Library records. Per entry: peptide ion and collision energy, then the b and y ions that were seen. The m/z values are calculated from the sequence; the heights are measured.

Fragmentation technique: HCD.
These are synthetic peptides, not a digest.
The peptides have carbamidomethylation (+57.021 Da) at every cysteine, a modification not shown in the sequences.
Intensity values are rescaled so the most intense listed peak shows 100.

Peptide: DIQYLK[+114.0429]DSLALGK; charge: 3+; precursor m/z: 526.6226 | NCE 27
147.113 : 11.00 <y1>
204.134 : 52.98 <y2>
229.118 : 58.98 <b2>
251.173 : 4.00 <y5(2+)>
317.218 : 35.01 <y3>
357.177 : 50.00 <b3>
388.255 : 54.98 <y4>
438.235 : 7.00 <b6(2+)>
473.272 : 75.98 <y8(2+)>
501.340 : 18.99 <y5>
520.240 : 30.00 <b4>
529.814 : 56.01 <y9(2+)>
588.372 : 36.01 <y6>
611.346 : 91.99 <y10(2+)>
631.325 : 4.00 <b10(2+)>
633.324 : 13.00 <b5>
675.375 : 60.01 <y11(2+)>
703.398 : 100.00 <y7>
945.536 : 28.00 <y8>
1058.620 : 13.00 <y9>
1077.521 : 4.00 <b8>

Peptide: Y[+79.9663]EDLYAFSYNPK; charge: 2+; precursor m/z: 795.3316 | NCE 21
147.113 : 3.00 <y1>
244.166 : 20.00 <y2>
358.208 : 14.00 <y3>
373.080 : 43.99 <b2>
488.106 : 46.00 <b3>
521.272 : 9.00 <y4>
601.191 : 38.99 <b4>
608.304 : 43.99 <y5>
673.817 : 1.00 <y11(2+)>
755.372 : 58.98 <y6>
764.254 : 38.99 <b5>
826.409 : 100.00 <y7>
835.291 : 26.00 <b6>
982.359 : 20.00 <b7>
989.473 : 85.99 <y8>
1069.391 : 3.00 <b8>
1102.557 : 14.00 <y9>
1217.584 : 28.00 <y10>
1232.455 : 3.00 <b9>
1346.498 : 7.00 <b10>

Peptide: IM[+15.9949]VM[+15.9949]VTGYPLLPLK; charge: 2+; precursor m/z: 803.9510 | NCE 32
147.113 : 11.00 <y1>
260.197 : 6.00 <y2>
261.127 : 54.98 <b2>
357.250 : 100.00 <y3>
360.195 : 29.00 <b3>
470.334 : 16.00 <y4>
507.231 : 18.01 <b4>
606.299 : 5.00 <b5>
673.891 : 2.00 <y12(2+)>
680.471 : 46.00 <y6>
707.347 : 2.00 <b6>
747.409 : 2.00 <y13(2+)>
764.368 : 3.00 <b7>
843.534 : 7.00 <y7>
900.555 : 25.00 <y8>
927.431 : 7.00 <b8>
1001.603 : 46.00 <y9>
1100.671 : 29.00 <y10>
1137.568 : 2.00 <b10>
1247.707 : 16.00 <y11>
1250.652 : 2.00 <b11>
1346.775 : 18.01 <y12>

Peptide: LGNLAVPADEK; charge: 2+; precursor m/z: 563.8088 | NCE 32
147.113 : 2.00 <y1>
171.113 : 8.00 <b2>
276.155 : 11.00 <y2>
285.156 : 49.00 <b3>
391.182 : 7.00 <y3>
398.240 : 6.00 <b4>
462.219 : 3.00 <y4>
469.277 : 5.00 <b5>
559.272 : 100.00 <y5>
568.345 : 2.00 <b6>
658.341 : 33.01 <y6>
729.378 : 45.00 <y7>
842.462 : 9.00 <y8>
956.505 : 3.00 <y9>
1013.526 : 8.00 <y10>

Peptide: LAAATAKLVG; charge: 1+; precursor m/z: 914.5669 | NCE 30
256.166 : 18.99 <b3>
327.203 : 14.00 <b4>
416.287 : 20.00 <y4>
428.250 : 28.00 <b5>
487.324 : 11.00 <y5>
499.287 : 29.00 <b6>
588.372 : 3.00 <y6>
627.382 : 29.00 <b7>
730.446 : 4.00 <y8>
740.466 : 100.00 <b8>
839.535 : 62.99 <b9>